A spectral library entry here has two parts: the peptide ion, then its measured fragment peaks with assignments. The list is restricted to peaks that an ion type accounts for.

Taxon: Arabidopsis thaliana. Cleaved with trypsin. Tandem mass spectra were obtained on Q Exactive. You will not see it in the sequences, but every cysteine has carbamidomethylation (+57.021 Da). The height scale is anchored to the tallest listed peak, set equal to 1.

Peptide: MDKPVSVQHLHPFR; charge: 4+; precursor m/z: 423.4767
- 806.441 [0.160] "y6+"
- 669.381 [0.540] "y5+"
- 658.866 [0.234] "y11++"
- 560.804 [0.520] "y9++"
- 556.299 [0.734] "y4+"
- 439.582 [0.158] "y11+++"
- 419.242 [1.000] "y3+"
- 403.725 [0.157] "y6++"
- 322.189 [0.189] "y2+"
- 210.123 [0.212] "y3++"
- 175.119 [0.804] "y1+"
- 120.081 [0.752] "imm(F)"
How sure: high

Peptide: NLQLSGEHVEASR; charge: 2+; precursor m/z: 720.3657
- 1212.589 [0.458] "y11+"
- 1195.547 [0.145] "y11-NH3+"
- 1084.539 [0.727] "y10+"
- 971.453 [1.000] "y9+"
- 884.418 [0.453] "y8+"
- 711.856 [0.049] "parent-NH3++"
- 698.354 [0.196] "y6+"
- 606.800 [0.045] "y11++"
- 598.291 [0.303] "y11-NH3++"
- 597.794 [0.166] "y11-H2O++"
- 561.296 [0.166] "y5+"
- 542.770 [0.073] "y10++"
- 486.227 [0.075] "y9++"
- 477.228 [0.237] "y9-H2O++"
- 469.277 [0.126] "b4+"
- 462.230 [0.200] "y4+"
- 356.193 [0.523] "b3+"
- 339.168 [0.055] "b3-NH3+"
- 333.187 [0.160] "y3+"
- 242.149 [0.074] "internal LQ"
- 228.134 [0.322] "b2+"
- 214.155 [0.044] "internal LQ-CO"
- 211.106 [0.043] "b2-NH3+"
- 201.123 [0.187] "internal LS"
- 200.139 [0.751] "a2+"
- 183.112 [0.051] "internal LS-H2O"
- 175.119 [0.042] "y1+"
- 173.128 [0.676] "internal LS-CO"
- 110.071 [0.304] "imm(H)"
- 101.071 [0.324] "imm(Q)"
How sure: high

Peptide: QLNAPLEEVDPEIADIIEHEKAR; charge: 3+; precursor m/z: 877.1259
- 1734.899 [0.058] "y15+"
- 1635.832 [0.273] "y14+"
- 1520.803 [1.000] "y13+"
- 1294.705 [0.170] "y11+"
- 1194.600 [0.192] "y21++"
- 1181.625 [0.393] "y10+"
- 1137.573 [0.163] "y20++"
- 1110.589 [0.248] "y9+"
- 1102.064 [0.891] "y19++"
- 1093.556 [0.058] "y9-NH3+"
- 1091.531 [0.229] "b10-H2O+"
- 1053.539 [0.067] "y18++"
- 996.997 [0.276] "y17++"
- 995.563 [0.231] "y8+"
- 932.473 [0.198] "y16++"
- 882.473 [0.303] "y7+"
- 871.117 [0.177] "parent-H2O+++"
- 867.952 [0.225] "y15++"
- 818.421 [0.211] "y14++"
- 769.388 [0.251] "y6+"
- 760.902 [0.551] "y13++"
- 683.324 [0.529] "internal PLEEVD"
- 640.352 [0.202] "y5+"
- 568.297 [0.172] "internal PLEEV"
- 469.229 [0.318] "internal PLEE"
- 427.230 [0.162] "b4+"
- 410.202 [0.300] "b4-NH3+"
- 409.219 [0.240] "b4-H2O+"
- 374.251 [0.068] "y3+"
- 356.191 [0.238] "b3+"
- 340.185 [0.180] "internal PLE"
- 339.165 [0.678] "b3-NH3+"
- 338.180 [0.149] "b3-H2O+"
- 314.170 [0.056] "internal EIA"
- 242.149 [0.270] "b2+"
- 227.102 [0.124] "internal PE"
- 225.123 [0.144] "b2-NH3+"
- 224.139 [0.070] "b2-H2O+"
- 214.154 [0.371] "a2+"
- 211.144 [0.141] "internal PL"
- 183.149 [0.251] "internal PL-CO"
How sure: fairly high